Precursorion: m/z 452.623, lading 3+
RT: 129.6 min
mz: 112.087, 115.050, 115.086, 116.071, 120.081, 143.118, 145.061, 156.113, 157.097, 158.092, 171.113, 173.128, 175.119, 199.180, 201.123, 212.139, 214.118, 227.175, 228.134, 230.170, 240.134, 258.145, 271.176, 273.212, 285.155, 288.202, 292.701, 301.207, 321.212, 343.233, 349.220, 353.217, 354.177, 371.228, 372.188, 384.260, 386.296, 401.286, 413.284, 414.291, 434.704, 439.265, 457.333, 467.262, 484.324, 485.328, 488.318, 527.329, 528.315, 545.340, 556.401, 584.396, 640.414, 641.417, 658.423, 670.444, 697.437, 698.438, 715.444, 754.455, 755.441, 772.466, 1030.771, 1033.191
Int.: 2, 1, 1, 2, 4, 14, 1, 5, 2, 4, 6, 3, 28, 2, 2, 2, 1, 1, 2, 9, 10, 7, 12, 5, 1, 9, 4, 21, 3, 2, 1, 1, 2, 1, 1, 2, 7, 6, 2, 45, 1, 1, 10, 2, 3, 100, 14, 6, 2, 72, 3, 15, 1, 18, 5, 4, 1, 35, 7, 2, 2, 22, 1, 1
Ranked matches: {"(+229.16)-ALAVGGLGSIIR": "almost certain"}
Formula: C58[13C]4H111N16[15N]O16; Bonds covered: 11 of 11; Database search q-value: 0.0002; Neutral mass: 1354.847 Da
Fragment assignments: 485.328 [b3], 545.340 [y5], 414.291 [b2], 698.438 [b6], 175.119 [y1], 772.466 [y8], 301.207 [b1], 641.417 [b5], 584.396 [b4], 488.318 [y4], 143.118 [internal AV-CO], 271.176 [y2-NH3], 240.134 [internal LGS-H2O], 457.333 [a3], 288.202 [y2], 230.170 [tag ion], 386.296 [a2], 258.145 [internal LGS], 715.444 [y7], 401.286 [y3], 527.329 [y5-H2O], 171.113 [internal AV], 273.212 [a1], 658.423 [y6], 158.092 [y1-NH3], 670.444 [a6], 173.128 [internal SI-CO], 556.401 [a4], 199.180 [internal II-CO], 384.260 [y3-NH3], 754.455 [y8-H2O], 228.134 [internal AVG], 755.441 [y8-NH3], 528.315 [y5-NH3], 201.123 [internal SI], 112.087 [imm. R-NH3], 157.097 [internal VG], 115.050 [internal GG], 227.175 [internal II], 697.437 [y7-H2O], 214.118 [internal VGG], 371.228 [internal LGSI], 145.061 [internal GS], 285.155 [internal AVGG], 349.220 [y7-H2O++], 640.414 [y6-H2O]

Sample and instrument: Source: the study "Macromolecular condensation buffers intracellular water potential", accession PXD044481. Source organism: Mus musculus. Sample conditions: material: primary lung fibroblasts; tmt channels: control, hypoosmotic, hyperosmotic, low temperature, high temperature (duplicates) mixed in one run. The protease here was trypsin. Acquisition: HCD on Q Exactive.